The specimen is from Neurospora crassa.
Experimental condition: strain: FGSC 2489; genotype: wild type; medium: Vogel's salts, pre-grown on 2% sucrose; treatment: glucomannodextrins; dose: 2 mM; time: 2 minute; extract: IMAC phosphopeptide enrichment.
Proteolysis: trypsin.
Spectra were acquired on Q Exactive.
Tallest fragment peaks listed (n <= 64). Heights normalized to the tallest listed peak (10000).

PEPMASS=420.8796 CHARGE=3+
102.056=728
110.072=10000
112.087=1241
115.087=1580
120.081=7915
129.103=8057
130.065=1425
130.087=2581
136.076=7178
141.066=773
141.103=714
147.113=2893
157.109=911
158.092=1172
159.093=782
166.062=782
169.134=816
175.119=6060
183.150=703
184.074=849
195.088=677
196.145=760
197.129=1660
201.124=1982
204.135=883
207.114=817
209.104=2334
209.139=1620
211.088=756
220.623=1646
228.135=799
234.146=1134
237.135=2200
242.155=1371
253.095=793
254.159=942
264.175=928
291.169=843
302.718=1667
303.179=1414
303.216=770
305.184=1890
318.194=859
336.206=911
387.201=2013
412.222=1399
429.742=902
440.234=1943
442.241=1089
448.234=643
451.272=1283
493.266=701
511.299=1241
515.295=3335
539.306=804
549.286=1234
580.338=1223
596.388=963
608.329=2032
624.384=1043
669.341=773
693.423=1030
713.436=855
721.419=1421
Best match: RPVS(+79.97)WIHASK
Match confidence: firm
Close rivals: none
Mods: phosphorylation on S4; Calculated mass: 1259.6176 Da; Mass error: -0.5 ppm; Explained intensity: 34%; Protein's organism: Neurospora crassa; Measured neutral mass: 1259.617 Da; Stretches of unproven order: R1-P2, V3-I6
Explained peaks:
| m/z | ion |
|---|---|
| 110.07 | Imm-H |
| 112.09 | Imm-R-NH3 |
| 129.10 | y1-H2O+ |
| 130.09 | y1-NH3+ |
| 147.11 | y1+ |
| 159.09 | Imm-W |
| 234.15 | y2+ |
| 237.14 | b2-NH3+ |
| 254.16 | b2+ |
| 305.18 | y3+ |
| 336.21 | b3-NH3+ |
| 429.74 | b7-H3PO4++ |
| 442.24 | y4+ |
| 608.33 | b5-H3PO4+ |
| 721.42 | b6-H3PO4+ |